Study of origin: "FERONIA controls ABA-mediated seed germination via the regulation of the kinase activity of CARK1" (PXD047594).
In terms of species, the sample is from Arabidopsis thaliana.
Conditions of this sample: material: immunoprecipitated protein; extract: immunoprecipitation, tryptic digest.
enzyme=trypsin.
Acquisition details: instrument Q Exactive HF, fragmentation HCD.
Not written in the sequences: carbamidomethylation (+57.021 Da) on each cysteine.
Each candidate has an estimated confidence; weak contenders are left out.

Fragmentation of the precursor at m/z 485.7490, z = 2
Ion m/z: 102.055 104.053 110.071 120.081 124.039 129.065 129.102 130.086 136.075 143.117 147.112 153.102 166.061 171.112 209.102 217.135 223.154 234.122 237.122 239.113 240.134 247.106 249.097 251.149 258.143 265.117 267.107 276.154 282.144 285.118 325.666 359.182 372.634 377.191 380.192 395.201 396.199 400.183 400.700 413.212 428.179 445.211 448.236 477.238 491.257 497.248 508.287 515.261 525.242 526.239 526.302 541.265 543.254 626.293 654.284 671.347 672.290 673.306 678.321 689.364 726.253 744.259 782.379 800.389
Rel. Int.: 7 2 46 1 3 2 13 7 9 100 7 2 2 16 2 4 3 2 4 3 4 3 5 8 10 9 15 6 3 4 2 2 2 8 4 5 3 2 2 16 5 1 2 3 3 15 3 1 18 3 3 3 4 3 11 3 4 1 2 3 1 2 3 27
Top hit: GLE[-18.0106]YLHEK
Match probability: 90%
Alternative assignments: none found
Modified residues: dehydration on E3; Share of listed intensity explained: 75%; Backbone bonds with an ion: 6 of 7; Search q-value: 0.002; Neutral mass: 969.483 Da; Order not fixed by the main ion series: G1-L2
Fragment matches: 143.117 [a2], 110.071 [H immonium], 800.389 [y6], 525.242 [int. E[-18.0106]YLH], 413.212 [y3], 171.112 [b2], 267.107 [int. HE], 129.102 [y1-H2O], 258.143 [y2-H2O], 136.075 [Y immonium], 251.149 [int. LH], 130.086 [y1-NH3], 147.112 [y1], 102.055 [E immonium], 276.154 [y2], 395.201 [y3-H2O], 249.097 [int. HE-H2O], 380.192 [int. LHE], 543.254 [int. YLHE], 782.379 [y6-H2O], 526.302 [y4], 477.238 [precursor-NH3++], 223.154 [int. LH-CO], 282.144 [b3], 239.113 [int. HE-CO], 508.287 [y4-H2O], 689.364 [y5], 671.347 [y5-H2O], 153.102 [b2-H2O], 400.700 [y6++], 448.236 [y7-H2O++], 445.211 [b4]